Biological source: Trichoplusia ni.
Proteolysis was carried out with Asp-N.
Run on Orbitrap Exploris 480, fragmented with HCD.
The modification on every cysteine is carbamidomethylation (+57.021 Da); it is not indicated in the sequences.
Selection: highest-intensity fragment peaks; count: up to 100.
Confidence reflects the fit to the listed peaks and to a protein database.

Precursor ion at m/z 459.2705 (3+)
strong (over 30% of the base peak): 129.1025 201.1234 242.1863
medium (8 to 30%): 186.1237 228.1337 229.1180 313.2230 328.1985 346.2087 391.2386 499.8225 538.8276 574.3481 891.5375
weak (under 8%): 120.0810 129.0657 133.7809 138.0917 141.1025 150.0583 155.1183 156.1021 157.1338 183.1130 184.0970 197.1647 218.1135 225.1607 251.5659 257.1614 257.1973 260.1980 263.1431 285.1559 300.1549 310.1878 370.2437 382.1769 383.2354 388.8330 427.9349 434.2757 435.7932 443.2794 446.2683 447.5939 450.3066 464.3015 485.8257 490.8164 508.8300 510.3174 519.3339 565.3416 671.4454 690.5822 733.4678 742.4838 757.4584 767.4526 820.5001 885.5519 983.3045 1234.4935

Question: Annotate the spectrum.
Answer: [(201.12, "a2"), (242.19, "internal-LK"), (574.35, "y11++"), (229.12, "b2"), (538.83, "y10++"), (186.12, "internal-GK"), (891.54, "y8"), (328.20, "internal-AGKA"), (391.24, "y3"), (150.06, "y1"), (263.14, "y2"), (257.16, "internal-AGK"), (820.50, "y7"), (519.33, "y4"), (733.47, "y6"), (257.20, "internal-KK"), (510.32, "y9++"), (383.24, "y11+++"), (565.34, "y11-H2O++"), (370.24, "internal-LAGK"), (446.27, "y8++"), (300.15, "b3"), (129.07, "internal-AG")]

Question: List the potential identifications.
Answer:
- DLAGKASTLKKLM - secure